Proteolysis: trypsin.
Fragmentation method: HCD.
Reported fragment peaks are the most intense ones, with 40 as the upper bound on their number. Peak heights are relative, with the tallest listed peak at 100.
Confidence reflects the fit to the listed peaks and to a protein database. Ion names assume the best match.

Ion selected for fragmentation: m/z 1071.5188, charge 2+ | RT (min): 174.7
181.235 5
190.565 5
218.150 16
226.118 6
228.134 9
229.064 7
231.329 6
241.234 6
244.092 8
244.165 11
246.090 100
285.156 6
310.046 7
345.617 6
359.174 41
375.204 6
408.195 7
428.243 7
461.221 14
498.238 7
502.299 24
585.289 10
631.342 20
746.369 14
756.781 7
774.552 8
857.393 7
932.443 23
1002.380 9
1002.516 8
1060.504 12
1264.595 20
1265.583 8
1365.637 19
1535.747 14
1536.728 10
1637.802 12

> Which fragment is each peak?
  218.150 y2+ +AK
  502.299 y5+ +GNL
  631.342 y6+ +E
  746.369 y7+ +D
  932.443 y8+ +W
  1060.504 y9+ +Q
  1264.595 y11+ +GF
  1365.637 y12+ +T
  1535.747 y14+ +GI
  246.090 b2+ +MN
  359.174 b3+ +L
  229.064 b2-NH3+
  228.134 internal NL
  285.156 internal GNL
  375.204 internal NLF

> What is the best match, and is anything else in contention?
MNLFTGITGFQWDEGNLAK (prob. 99%)

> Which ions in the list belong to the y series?
y2, y5, y6, y7, y8, y9, y11, y12 and y14.

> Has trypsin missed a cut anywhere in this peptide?
The peptide contains none.

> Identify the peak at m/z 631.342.
m/z 631.342: y6+, the last 6 residues (EGNLAK), charge 1+.

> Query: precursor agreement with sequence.
The expected m/z is 1071.5199, making the error -1.0 ppm.